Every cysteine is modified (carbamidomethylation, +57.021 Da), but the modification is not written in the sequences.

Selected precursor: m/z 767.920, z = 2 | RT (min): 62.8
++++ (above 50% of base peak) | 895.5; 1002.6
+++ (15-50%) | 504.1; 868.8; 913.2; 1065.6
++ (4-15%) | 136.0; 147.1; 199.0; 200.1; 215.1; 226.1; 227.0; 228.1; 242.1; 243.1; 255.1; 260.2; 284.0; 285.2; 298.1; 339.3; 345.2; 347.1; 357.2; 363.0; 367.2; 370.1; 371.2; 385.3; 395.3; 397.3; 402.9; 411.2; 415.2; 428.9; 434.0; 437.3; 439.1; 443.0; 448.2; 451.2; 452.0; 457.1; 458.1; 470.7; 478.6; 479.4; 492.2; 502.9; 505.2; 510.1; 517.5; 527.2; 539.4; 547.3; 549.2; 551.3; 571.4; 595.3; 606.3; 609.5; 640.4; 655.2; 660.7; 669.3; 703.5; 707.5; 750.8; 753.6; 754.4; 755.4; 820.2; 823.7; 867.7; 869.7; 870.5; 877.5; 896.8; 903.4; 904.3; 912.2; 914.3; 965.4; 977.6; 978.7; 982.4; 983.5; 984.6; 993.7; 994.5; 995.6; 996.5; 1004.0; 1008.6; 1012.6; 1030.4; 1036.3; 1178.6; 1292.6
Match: LENLGIPEEELLR(+10.01) [confident, 99%]
PTMs: a heavy SILAC label on R13; Chemical formula: C61[13C]6H113N13[15N]4O23; Monoisotopic mass: 1533.8278 Da; Matched intensity: 28%; Backbone bonds with an ion: 7 of 12; Protein match: Protein Dr1 (DR1, Q01658); Residues: 108-120; Organism: Homo sapiens
Assigned peaks:
215.1,a2
243.1,b2
339.3,b3-H2O
357.2,b3
527.2,b5
640.4,b6
669.3,y5
877.5,y7-H2O
895.5,y7
977.6,b9-H2O
978.7,b9-H2O 13C
995.6,b9
996.5,b9 13C
1008.6,y8
1065.6,y9
1178.6,y10
1292.6,y11

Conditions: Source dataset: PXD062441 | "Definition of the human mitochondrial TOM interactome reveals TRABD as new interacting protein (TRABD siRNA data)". Species sampled: Homo sapiens. The study maps the human mitochondrial TOM complex interactome and identifies TRABD as a new interactor. In this dataset, HEK293 cells were treated with TRABD siRNA or non-targeting siRNA, SILAC labelled, and lysates were mixed to measure the effect of TRABD knockdown on the cellular proteome, in four biological replicates with a label switch. Sample conditions: strain: HEK293 Flp-In T-REx; material: whole cell lysate; medium: SILAC DMEM high glucose with 10% dialyzed FBS; time: 72 h after siRNA transfection; silac mix: TRABD siRNA versus non-targeting siRNA. Proteins were proteolysed with trypsin. For these measurements the instrument was Orbitrap Ascend and fragmentation was done by HCD. Low-resolution MS/MS; allow 0.5 m/z on fragment masses.